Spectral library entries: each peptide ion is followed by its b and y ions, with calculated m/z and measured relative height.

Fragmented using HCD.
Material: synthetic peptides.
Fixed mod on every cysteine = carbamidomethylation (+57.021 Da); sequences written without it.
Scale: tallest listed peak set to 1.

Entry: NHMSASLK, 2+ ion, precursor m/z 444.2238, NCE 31
- 147.113  0.530 = y1
- 252.109  0.820 = b2
- 260.197  0.140 = y2
- 347.229  0.100 = y3
- 383.150  0.180 = b3
- 387.202  0.630 = y7^2
- 418.266  0.060 = y4
- 470.182  0.080 = b4
- 505.298  0.390 = y5
- 541.219  0.070 = b5
- 628.251  0.180 = b6
- 636.339  1.000 = y6
- 741.335  0.020 = b7
- 773.397  0.020 = y7

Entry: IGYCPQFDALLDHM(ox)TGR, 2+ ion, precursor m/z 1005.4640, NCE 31
- 171.113  0.134 = b2
- 175.119  0.122 = y1
- 232.140  0.183 = y2
- 333.188  0.219 = y3
- 334.176  0.927 = b3
- 480.223  0.195 = y4
- 494.207  0.378 = b4
- 515.261  0.024 = y9^2
- 591.260  0.037 = b5
- 617.282  1.000 = y5
- 646.309  0.098 = y11^2
- 710.338  0.098 = y12^2
- 719.318  0.110 = b6
- 732.309  0.451 = y6
- 758.864  0.866 = y13^2
- 838.880  0.317 = y14^2
- 839.374  0.317 = b14^2
- 845.393  0.427 = y7
- 866.387  0.073 = b7
- 920.411  0.049 = y15^2
- 948.922  0.085 = y16^2
- 958.477  0.293 = y8
- 981.413  0.061 = b8
- 1029.515  0.451 = y9
- 1052.451  0.073 = b9
- 1144.542  0.427 = y10
- 1165.535  0.024 = b10
- 1291.610  0.378 = y11
- 1393.646  0.049 = b12
- 1419.669  0.085 = y12
- 1516.721  0.841 = y13
- 1530.705  0.037 = b13
- 1677.740  0.037 = b14

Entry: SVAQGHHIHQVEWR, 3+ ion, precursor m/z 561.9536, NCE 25
- 187.108  0.250 = b2
- 258.145  0.036 = b3
- 361.198  0.107 = y2
- 427.717  0.071 = y6^2
- 484.259  0.071 = y7^2
- 548.276  0.071 = b10^2
- 552.789  0.071 = y8^2
- 621.318  0.071 = y9^2
- 649.829  0.250 = y10^2
- 662.331  0.107 = b12^2
- 713.858  0.143 = y11^2
- 717.368  0.071 = y5
- 749.377  1.000 = y12^2

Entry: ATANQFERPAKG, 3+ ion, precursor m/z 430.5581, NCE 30
- 173.092  0.800 = b2
- 204.134  0.160 = y2
- 244.129  0.050 = b3
- 372.224  0.210 = y4
- 402.722  0.110 = y7^2
- 466.751  0.280 = y8^2
- 523.773  0.760 = y9^2
- 528.325  0.220 = y5
- 559.291  1.000 = y10^2
- 609.815  0.340 = y11^2
- 657.368  0.420 = y6
- 804.436  0.740 = y7
- 932.495  0.250 = y8
- 1046.538  0.090 = y9

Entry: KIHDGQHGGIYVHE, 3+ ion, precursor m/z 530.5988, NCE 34
- 148.060  0.516 = y1
- 242.186  0.088 = b2
- 285.119  1.000 = y2
- 340.180  0.022 = b6^2
- 379.245  0.055 = b3
- 384.188  0.121 = y3
- 387.693  0.055 = y7^2
- 408.709  0.121 = b7^2
- 437.220  0.088 = b8^2
- 456.222  0.143 = y8^2
- 465.731  0.187 = b9^2
- 494.272  0.077 = b4
- 522.273  0.308 = b10^2
- 547.251  0.132 = y4
- 548.762  0.099 = y10^2
- 603.804  0.516 = b11^2
- 606.276  0.187 = y11^2
- 653.339  0.385 = b12^2
- 660.335  0.033 = y5
- 674.805  0.527 = y12^2
- 679.352  0.066 = b6
- 717.357  0.055 = y6
- 721.868  0.033 = b13^2
- 731.347  0.198 = y13^2
- 774.378  0.220 = y7
- 816.411  0.011 = b7
- 911.437  0.044 = y8
- 1096.517  0.022 = y10
- 1211.544  0.022 = y11

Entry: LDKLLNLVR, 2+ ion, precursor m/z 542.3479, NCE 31
- 175.119  0.130 = y1
- 229.118  0.070 = b2
- 274.187  0.060 = y2
- 357.213  0.130 = b3
- 387.271  0.060 = y3
- 428.292  0.530 = y7^2
- 470.297  0.260 = b4
- 485.806  0.260 = y8^2
- 501.314  0.320 = y4
- 583.381  0.060 = b5
- 614.398  1.000 = y5
- 727.482  0.870 = y6
- 855.577  0.180 = y7
- 970.604  0.110 = y8

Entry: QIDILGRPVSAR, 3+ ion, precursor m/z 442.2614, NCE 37
- 175.119  0.520 = y1
- 242.150  0.040 = b2
- 246.156  0.040 = y2
- 265.158  0.120 = y5^2
- 333.188  0.130 = y3
- 343.209  0.040 = y6^2
- 371.720  0.550 = y7^2
- 428.262  0.970 = y8^2
- 432.257  0.080 = y4
- 484.804  0.680 = y9^2
- 529.309  0.930 = y5
- 542.317  1.000 = y10^2
- 598.859  0.120 = y11^2
- 742.432  0.010 = y7
- 796.468  0.010 = b7

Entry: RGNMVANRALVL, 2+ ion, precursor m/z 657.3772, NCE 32
- 132.102  0.057 = y1
- 231.170  0.226 = y2
- 450.235  0.812 = b8^2
- 459.213  0.094 = b4
- 485.754  0.226 = b9^2
- 542.296  0.490 = b10^2
- 558.282  0.340 = b5
- 591.830  1.000 = b11^2
- 629.319  0.283 = b6
- 743.362  0.208 = b7
- 756.473  0.226 = y7
- 855.541  0.189 = y8
- 986.582  0.132 = y9
- 1083.584  0.132 = b10
- 1157.646  0.509 = y11